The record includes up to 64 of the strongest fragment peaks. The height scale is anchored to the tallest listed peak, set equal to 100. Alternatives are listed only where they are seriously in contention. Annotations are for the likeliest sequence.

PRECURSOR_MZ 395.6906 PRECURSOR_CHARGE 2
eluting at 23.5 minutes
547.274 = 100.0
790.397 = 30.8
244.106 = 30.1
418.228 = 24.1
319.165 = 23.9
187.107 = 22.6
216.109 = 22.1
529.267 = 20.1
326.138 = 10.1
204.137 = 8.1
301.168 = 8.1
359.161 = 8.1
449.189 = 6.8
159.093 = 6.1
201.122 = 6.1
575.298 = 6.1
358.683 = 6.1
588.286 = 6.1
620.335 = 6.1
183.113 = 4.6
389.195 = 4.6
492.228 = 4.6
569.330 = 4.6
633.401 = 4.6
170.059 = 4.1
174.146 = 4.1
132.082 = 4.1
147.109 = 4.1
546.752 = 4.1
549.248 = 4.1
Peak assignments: 159.093 is Imm-W | 187.107 is y2-NH3 | 204.137 is y2 | 244.106 is b2 | 319.165 is y3 | 418.228 is y4 | 529.267 is y5-H2O | 547.274 is y5
Interpretation: GWEVDGK (95%)
Theoretical neutral mass: 789.3657 Da
Error: +1.2 ppm
Bonds covered: 4 of 6
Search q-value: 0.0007
Species: Mus musculus

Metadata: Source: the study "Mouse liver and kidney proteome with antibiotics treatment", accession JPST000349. The biological source of the sample is Mus musculus. Protease: trypsin. Acquired on TripleTOF 5600.